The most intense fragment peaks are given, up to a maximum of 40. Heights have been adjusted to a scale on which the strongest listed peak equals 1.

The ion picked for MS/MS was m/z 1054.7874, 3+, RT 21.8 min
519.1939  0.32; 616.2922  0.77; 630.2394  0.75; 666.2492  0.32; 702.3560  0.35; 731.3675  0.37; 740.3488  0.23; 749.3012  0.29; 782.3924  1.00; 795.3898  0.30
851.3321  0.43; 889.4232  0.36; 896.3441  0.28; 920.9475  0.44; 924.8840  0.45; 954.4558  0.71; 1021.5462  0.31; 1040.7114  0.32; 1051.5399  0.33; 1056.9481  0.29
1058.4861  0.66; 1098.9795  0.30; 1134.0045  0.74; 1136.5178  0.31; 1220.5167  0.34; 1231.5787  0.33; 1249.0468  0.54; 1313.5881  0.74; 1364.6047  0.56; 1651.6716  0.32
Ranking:
* SSSSSTETEASSDESTETKPC[Carbamidomethyl]TATPAETQR: 0.60
Measured neutral mass: 3161.340 Da
Identified fragments: 616.2922: y11++, 666.2492: b7, 749.3012: b8-H2O, 795.3898: y14++, 889.4232: y16++, 896.3441: b9, 1134.0045: y21++, 1231.5787: y11, 1249.0468: y23++, 1313.5881: y24++

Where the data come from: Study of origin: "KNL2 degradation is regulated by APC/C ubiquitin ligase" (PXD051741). The sample was obtained from Arabidopsis thaliana. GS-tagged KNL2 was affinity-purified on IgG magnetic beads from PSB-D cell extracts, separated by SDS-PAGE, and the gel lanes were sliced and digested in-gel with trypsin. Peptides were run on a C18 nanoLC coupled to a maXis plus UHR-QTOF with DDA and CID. Conditions of this sample: extract: IgG bead affinity purification, in-gel tryptic digest. Proteins were proteolysed with trypsin. Instrument = maXis.